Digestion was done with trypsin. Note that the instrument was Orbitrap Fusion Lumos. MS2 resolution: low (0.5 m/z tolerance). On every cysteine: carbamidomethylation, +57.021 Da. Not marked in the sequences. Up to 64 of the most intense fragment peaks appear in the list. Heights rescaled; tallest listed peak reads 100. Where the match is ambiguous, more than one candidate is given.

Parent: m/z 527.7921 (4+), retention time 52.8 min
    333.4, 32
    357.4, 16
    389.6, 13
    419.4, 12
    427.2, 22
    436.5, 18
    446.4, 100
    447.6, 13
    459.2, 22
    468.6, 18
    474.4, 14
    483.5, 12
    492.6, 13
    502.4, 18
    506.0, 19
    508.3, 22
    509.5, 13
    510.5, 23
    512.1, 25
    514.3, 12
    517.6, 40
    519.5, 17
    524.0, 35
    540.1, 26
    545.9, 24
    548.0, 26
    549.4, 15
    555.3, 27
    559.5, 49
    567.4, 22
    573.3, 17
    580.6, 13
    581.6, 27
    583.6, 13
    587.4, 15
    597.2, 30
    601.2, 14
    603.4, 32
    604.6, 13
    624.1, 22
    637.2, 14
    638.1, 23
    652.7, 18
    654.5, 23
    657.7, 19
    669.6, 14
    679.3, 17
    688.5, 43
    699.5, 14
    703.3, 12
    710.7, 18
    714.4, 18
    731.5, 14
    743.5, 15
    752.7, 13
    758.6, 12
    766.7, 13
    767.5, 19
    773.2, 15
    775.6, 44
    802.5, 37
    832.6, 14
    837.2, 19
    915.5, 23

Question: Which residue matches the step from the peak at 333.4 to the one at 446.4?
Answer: They sit 113.0 apart, and that matches leucine or isoleucine (L/I) (residue mass 113.1).

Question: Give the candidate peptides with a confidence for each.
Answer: HAVKGAGTDEKVLNEILASR (almost certain)

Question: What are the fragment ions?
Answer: {"446.4": "y4", "559.5": "y5", "775.6": "b15++", "688.5": "y6", "517.6": "b15+++", "802.5": "y7", "333.4": "y3", "603.4": "b7-H2O", "597.2": "b12++", "548.0": "b11++", "915.5": "y8", "837.2": "y16++", "436.5": "b4 or b13+++", "773.2": "y14++", "447.6": "y4 isotope", "604.6": "b7-H2O isotope", "419.4": "b9++ or b4-NH3"}

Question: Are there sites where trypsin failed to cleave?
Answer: The missed-cleavage count is 2, with no cut after K4 and K11.

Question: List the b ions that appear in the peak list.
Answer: b11, b12 and b15.

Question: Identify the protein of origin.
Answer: Annexin (ANXA5, A0A6J0SQA9), residues 96 to 115.

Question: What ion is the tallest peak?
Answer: m/z 446.4: y4, the last 4 residues (LASR), charge 1+.